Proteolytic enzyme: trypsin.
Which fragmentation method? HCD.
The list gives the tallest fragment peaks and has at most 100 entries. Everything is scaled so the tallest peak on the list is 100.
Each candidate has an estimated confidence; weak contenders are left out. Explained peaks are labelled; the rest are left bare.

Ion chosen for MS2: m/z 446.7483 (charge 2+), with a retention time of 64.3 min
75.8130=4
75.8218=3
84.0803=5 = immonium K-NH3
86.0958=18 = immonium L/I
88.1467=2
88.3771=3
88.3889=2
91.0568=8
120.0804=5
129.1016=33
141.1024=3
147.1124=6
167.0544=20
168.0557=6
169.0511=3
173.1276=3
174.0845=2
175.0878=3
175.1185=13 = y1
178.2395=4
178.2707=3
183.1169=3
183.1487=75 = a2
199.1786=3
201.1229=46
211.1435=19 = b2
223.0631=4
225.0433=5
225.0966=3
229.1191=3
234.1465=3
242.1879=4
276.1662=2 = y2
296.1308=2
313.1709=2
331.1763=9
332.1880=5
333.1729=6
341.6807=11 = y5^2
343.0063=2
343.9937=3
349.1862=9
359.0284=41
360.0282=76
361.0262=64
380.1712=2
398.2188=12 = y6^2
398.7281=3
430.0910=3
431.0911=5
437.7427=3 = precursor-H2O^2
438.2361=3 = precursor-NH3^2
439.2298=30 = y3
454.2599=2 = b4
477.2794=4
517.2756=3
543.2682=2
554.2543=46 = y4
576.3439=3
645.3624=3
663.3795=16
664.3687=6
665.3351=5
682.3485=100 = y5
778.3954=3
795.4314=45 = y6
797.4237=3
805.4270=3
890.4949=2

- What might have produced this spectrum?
  PLKDYTR (confidence 99%)

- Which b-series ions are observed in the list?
  b2 and b4.

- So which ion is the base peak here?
  m/z 682.3485 is due to y5, that is, the last 5 residues (KDYTR), charge 1+.

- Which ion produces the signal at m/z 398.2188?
  Ion y6^2 is the peak at m/z 398.2188: the last 6 residues (LKDYTR), charge 2+.